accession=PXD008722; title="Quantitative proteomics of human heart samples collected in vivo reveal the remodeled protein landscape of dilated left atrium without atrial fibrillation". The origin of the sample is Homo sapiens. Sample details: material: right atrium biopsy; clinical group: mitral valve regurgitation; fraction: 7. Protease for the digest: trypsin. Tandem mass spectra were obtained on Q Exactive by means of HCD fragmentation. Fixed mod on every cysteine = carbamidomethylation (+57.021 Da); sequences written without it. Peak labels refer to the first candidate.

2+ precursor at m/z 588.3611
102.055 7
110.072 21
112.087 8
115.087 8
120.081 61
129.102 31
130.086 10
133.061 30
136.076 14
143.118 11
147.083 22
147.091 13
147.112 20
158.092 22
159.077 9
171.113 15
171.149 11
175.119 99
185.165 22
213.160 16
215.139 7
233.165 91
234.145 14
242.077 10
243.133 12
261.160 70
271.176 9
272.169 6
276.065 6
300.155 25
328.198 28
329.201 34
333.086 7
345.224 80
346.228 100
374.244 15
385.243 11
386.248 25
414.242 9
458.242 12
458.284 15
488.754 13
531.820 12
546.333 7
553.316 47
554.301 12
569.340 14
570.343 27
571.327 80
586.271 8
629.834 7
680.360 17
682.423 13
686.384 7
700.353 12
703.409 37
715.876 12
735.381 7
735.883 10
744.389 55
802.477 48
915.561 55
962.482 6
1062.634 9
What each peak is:
147.112: y1
234.145: y2
703.409: y6
802.477: y7
915.561: y8
458.284: y8(2+)
1062.634: y9
531.820: y9(2+)
261.160: b2
374.244: b3
129.102: y1-H2O
130.086: y1-NH3
686.384: y6-NH3
569.340: b5-H2O
233.165: a2
120.081: Imm-F
Best hit: LFLVNNKISK
Posterior probability: 0.99
Other contenders: n/a
Chemical formula: C55H94N14O14; Theoretical neutral mass: 1174.7074 Da; Species: Homo sapiens; Observed mass: 1174.708 Da; Residues the ladder does not order: N5-I8